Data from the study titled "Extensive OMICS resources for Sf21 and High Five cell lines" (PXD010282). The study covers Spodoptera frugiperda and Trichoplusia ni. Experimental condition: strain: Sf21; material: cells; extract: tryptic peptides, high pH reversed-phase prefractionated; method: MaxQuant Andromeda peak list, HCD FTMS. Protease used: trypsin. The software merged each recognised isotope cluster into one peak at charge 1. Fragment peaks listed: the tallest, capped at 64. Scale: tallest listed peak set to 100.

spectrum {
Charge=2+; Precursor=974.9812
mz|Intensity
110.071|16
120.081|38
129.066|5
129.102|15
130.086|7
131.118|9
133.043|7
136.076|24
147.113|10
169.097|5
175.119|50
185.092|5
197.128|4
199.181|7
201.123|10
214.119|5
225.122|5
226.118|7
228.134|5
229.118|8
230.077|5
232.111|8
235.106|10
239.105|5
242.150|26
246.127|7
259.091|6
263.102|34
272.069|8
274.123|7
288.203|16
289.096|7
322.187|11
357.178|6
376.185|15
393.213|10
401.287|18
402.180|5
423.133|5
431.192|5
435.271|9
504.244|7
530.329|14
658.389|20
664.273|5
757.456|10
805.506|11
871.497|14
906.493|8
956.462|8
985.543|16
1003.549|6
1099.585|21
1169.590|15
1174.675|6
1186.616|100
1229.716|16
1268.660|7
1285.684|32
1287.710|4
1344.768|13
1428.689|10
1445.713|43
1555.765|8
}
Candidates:
- FDLQC[Carbamidomethyl]VSNNNVQELLR (prob. 0.99)
Modifications: carbamidomethylation on C5; Molecular formula: C82H133N25O28S; Calculated mass: 1947.9473 Da; Intensity explained: 68%; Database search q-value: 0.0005
Peak labels: imm. F = 120.081 | imm. C(cam) = 133.043 | y1 = 175.119 | internal DL-CO = 201.123 | internal NV = 214.119 | internal VQ = 228.134 | internal DL = 229.118 | a2 = 235.106 | internal LQ = 242.150 | b2 = 263.102 | y2 = 288.203 | internal QC[Carbamidomethyl] = 289.096 | internal DLQ = 357.178 | b3 = 376.185 | y3 = 401.287 | internal LQC[Carbamidomethyl] = 402.180 | b4 = 504.244 | y4 = 530.329 | y5 = 658.389 | b5 = 664.273 | y6 = 757.456 | y7 = 871.497 | y8 = 985.543 | y9 = 1099.585 | y10-NH3 = 1169.590 | y10 = 1186.616 | y11-NH3 = 1268.660 | y11 = 1285.684 | y12-NH3 = 1428.689 | y12 = 1445.713 | y13-H2O = 1555.765